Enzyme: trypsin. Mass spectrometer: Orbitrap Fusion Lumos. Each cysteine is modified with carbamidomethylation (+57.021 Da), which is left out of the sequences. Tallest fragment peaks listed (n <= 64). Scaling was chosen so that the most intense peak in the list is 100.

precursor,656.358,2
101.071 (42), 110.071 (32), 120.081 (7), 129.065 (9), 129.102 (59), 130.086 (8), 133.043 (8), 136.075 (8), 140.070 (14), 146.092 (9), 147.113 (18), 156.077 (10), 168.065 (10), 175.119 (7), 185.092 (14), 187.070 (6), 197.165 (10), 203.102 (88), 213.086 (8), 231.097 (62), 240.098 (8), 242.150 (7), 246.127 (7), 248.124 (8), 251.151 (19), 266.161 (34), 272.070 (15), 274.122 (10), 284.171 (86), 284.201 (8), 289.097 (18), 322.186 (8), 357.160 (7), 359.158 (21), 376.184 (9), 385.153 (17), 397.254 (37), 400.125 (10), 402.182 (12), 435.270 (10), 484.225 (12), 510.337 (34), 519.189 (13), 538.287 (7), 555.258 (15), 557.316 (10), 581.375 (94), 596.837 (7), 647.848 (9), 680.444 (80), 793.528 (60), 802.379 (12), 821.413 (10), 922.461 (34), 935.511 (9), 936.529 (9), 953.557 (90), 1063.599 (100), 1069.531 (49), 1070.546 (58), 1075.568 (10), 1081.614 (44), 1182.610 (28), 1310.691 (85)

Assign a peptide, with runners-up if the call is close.
TEQCLVALLHK - secure, 99%

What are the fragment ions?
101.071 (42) imm. Q, 110.071 (32) imm. H, 120.081 (7) ?, 129.065 (9) ?, 129.102 (59) y1-H2O, 130.086 (8) y1-NH3, 133.043 (8) imm. C(cam), 136.075 (8) ?, 140.070 (14) ?, 146.092 (9) ?, 147.113 (18) y1, 156.077 (10) ?, 168.065 (10) ?, 175.119 (7) ?, 185.092 (14) ?, 187.070 (6) ?, 197.165 (10) ?, 203.102 (88) a2, 213.086 (8) b2-H2O, 231.097 (62) b2, 240.098 (8) ?, 242.150 (7) ?, 246.127 (7) internal-CL-CO, 248.124 (8) ?, 251.151 (19) internal-LH, 266.161 (34) y2-H2O, 272.070 (15) ?, 274.122 (10) internal-CL, 284.171 (86) y2, 284.201 (8) ?, 289.097 (18) internal-QC, 322.186 (8) ?, 357.160 (7) ?, 359.158 (21) b3, 376.184 (9) ?, 385.153 (17) ?, 397.254 (37) y3, 400.125 (10) ?, 402.182 (12) internal-QCL, 435.270 (10) internal-ALLH, 484.225 (12) ?, 510.337 (34) y4, 519.189 (13) b4, 538.287 (7) ?, 555.258 (15) ?, 557.316 (10) ?, 581.375 (94) y5, 596.837 (7) ?, 647.848 (9) prec-NH3++, 680.444 (80) y6, 793.528 (60) y7, 802.379 (12) b7, 821.413 (10) ?, 922.461 (34) ?, 935.511 (9) ?, 936.529 (9) y8-NH3, 953.557 (90) y8, 1063.599 (100) ?, 1069.531 (49) ?, 1070.546 (58) ?, 1075.568 (10) ?, 1081.614 (44) y9, 1182.610 (28) ?, 1310.691 (85) ?